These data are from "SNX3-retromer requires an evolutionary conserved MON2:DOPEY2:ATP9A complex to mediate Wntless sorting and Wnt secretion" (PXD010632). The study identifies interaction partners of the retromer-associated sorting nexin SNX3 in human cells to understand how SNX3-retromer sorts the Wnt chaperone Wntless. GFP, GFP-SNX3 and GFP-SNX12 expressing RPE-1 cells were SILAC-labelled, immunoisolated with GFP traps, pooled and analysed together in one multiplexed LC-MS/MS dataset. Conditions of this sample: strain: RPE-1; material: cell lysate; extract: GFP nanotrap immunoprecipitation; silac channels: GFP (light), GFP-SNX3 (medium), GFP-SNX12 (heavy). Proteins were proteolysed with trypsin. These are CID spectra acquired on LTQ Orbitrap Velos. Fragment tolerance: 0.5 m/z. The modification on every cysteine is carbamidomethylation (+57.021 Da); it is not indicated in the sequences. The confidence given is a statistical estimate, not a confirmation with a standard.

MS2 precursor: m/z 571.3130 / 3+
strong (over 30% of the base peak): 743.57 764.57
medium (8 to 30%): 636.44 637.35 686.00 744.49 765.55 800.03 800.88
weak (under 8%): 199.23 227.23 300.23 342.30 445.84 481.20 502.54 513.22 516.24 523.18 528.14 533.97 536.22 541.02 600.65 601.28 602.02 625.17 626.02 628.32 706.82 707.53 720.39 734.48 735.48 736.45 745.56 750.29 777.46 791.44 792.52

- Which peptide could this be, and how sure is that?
  LADYFVLVAFGPHPR(+10) - confident, 99%

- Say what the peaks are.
  b3 = 300.23; y8^2+ = 445.84; y9^2+ = 502.54; y4 = 516.24; y6 = 720.39; y13^2+ or b14^2+ = 764.57; y7 = 791.44; y14^2+ = 800.03

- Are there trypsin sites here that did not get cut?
  Zero missed sites.

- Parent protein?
  Myotubularin-related protein 5 (SBF1, O95248), residues 4 to 18.